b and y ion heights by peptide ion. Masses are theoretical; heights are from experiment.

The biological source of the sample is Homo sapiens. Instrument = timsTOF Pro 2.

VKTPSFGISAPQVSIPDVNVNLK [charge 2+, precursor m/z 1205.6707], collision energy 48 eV
374.240, 51 "y3" | 898.499, 47 "y8" | 988.546, 56 "b10" | 1098.615, 35 "y10" | 1422.795, 100 "y13"

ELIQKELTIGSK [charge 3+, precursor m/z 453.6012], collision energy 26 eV
291.166, 36 "y3" | 404.250, 47 "y4" | 502.293, 61 "y9^2" | 505.298, 100 "y5" | 747.425, 45 "y7" | 875.520, 78 "y8"

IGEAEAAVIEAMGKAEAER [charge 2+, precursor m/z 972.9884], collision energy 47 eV
304.162, 12 "y2" | 371.193, 15 "b4" | 375.199, 51 "y3" | 500.235, 100 "b5" | 571.272, 36 "b6" | 575.278, 25 "y5" | 642.309, 50 "b7" | 703.373, 22 "y6" |
741.378, 52 "b8" | 760.395, 75 "y7" | 854.462, 57 "b9" | 891.435, 10 "y8" | 962.472, 93 "y9" | 983.504, 38 "b10" | 1054.542, 45 "b11" | 1091.515, 25 "y10" |
1185.582, 11 "b12" | 1204.599, 10 "y11" | 1303.667, 38 "y12" | 1374.705, 10 "y13" | 1445.742, 36 "y14" | 1574.784, 42 "y15" | 1641.815, 10 "b17"

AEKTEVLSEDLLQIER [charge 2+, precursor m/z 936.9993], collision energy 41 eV
304.162, 100 "y2" | 329.182, 12 "b3" | 417.246, 84 "y3" | 430.230, 73 "b4" | 545.304, 52 "y4" | 559.272, 59 "b5" | 658.341, 76 "b6" | 658.388, 88 "y5" |
771.425, 87 "b7" | 771.472, 50 "y6" | 858.457, 55 "b8" | 886.499, 54 "y7" | 987.499, 15 "b9" | 1015.542, 13 "y8" | 1102.526, 74 "b10" | 1102.574, 89 "y9" |
1215.658, 33 "y10" | 1314.726, 13 "y11" | 1328.694, 37 "b12" | 1443.769, 29 "y12" | 1456.753, 28 "b13" | 1544.817, 57 "y13" | 1569.837, 18 "b14"

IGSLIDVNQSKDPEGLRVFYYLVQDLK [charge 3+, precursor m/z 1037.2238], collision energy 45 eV
371.229, 48 "b4" | 698.408, 44 "b7" | 871.977, 45 "y14^2" | 920.504, 44 "y15^2" | 961.521, 56 "b18^2" | 978.017, 50 "y16^2" | 1041.562, 30 "y8" | 1149.610, 29 "y19^2" |
1198.118, 79 "b21^2" | 1206.632, 40 "y20^2" | 1256.166, 12 "y21^2" | 1270.664, 66 "b12" | 1313.679, 100 "y22^2" | 1425.737, 30 "b25^2" | 1426.763, 48 "y24^2"

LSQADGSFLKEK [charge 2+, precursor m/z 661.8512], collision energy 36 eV
404.250, 36 "y3" | 517.334, 45 "y4" | 664.403, 22 "y5" | 806.368, 50 "b8" | 808.456, 28 "y7" | 923.483, 46 "y8" | 994.520, 67 "y9" | 1122.579, 100 "y10"

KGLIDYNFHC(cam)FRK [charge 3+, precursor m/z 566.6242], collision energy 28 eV
299.208, 40 "b3" | 374.190, 89 "y5^2" | 412.292, 40 "b4" | 447.724, 81 "y6^2" | 450.282, 42 "y3" | 527.319, 45 "b5" | 586.277, 45 "y8^2" | 610.313, 97 "y4" |
643.790, 63 "y9^2" | 690.382, 89 "b6" | 700.332, 100 "y10^2" | 747.372, 58 "y5" | 756.874, 40 "y11^2" | 776.380, 82 "b12^2" | 785.385, 50 "y12^2" | 804.425, 18 "b7" |
894.440, 34 "y6" | 1171.547, 16 "y8" | 1286.573, 60 "y9" | 1399.658, 39 "y10"